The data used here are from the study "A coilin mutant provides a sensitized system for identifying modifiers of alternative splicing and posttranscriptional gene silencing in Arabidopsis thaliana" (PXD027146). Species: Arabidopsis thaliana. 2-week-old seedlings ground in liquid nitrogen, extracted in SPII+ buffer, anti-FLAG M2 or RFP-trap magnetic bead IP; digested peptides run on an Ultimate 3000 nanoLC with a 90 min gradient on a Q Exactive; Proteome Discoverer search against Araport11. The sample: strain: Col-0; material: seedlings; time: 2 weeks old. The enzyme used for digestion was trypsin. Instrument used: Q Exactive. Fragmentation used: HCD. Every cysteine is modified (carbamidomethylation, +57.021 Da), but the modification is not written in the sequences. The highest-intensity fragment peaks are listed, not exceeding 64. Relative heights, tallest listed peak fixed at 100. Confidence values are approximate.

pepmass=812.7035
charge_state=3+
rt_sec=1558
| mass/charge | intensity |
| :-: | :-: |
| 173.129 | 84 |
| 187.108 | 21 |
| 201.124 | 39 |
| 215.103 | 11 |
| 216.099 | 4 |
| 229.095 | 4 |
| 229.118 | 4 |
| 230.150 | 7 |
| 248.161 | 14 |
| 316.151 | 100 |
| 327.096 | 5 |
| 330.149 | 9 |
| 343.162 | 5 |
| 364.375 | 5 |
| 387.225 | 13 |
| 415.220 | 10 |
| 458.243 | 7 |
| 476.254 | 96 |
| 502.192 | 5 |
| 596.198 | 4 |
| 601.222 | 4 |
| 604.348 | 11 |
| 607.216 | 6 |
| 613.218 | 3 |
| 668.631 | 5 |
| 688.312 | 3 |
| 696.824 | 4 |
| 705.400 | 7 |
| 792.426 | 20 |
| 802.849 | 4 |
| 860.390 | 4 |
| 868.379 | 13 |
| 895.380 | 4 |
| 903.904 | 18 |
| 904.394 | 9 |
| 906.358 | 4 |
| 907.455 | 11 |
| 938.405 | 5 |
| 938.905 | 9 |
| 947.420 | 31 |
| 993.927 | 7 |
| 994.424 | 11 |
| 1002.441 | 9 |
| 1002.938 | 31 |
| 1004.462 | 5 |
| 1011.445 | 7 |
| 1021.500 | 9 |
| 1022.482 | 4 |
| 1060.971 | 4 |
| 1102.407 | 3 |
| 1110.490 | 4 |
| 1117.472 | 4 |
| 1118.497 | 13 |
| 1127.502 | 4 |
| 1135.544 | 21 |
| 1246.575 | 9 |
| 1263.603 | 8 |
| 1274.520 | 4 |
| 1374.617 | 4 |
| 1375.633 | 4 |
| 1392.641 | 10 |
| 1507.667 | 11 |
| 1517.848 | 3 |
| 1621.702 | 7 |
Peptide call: SLDVQSANNDEQNNDSTKPMTK
Reliability: 99%
Close rivals: n/a
Modified residues: none
Precursor mass error: +0.7 ppm
Matched intensity: 88%
Bond coverage: 18 of 21
Protein: Coilin (COIL, Q8RWK8)
Residues: 209-230
Species: Arabidopsis thaliana
Measured neutral mass: 2435.089 Da
Peak identities: 173.129 [a2], 187.108 [internal DV-CO], 201.124 [b2], 215.103 [internal DV], 216.099 [internal QS], 229.095 [internal NN], 229.118 [internal LD], 230.150 [y2-H2O], 248.161 [y2], 316.151 [b3], 330.149 [internal PMT], 343.162 [internal DVQ], 387.225 [a4], 415.220 [b4], 458.243 [y4-H2O], 476.254 [y4], 604.348 [y5], 688.312 [y12-NH3²⁺], 696.824 [y12²⁺], 705.400 [y6], 792.426 [y7], 802.849 [y14-NH3²⁺], 868.379 [y15²⁺], 895.380 [y16-NH3²⁺], 903.904 [y16²⁺], 907.455 [y8], 938.405 [y17-H2O²⁺], 938.905 [y17-NH3²⁺], 947.420 [y17²⁺], 1002.441 [y18-H2O²⁺], 1002.938 [y18-NH3²⁺], 1004.462 [y9-NH3], 1011.445 [y18²⁺], 1021.500 [y9], 1060.971 [y19²⁺], 1118.497 [y20²⁺], 1135.544 [y10], 1246.575 [y11-NH3], 1263.603 [y11], 1374.617 [y12-H2O], 1375.633 [y12-NH3], 1392.641 [y12], 1507.667 [y13], 1621.702 [y14]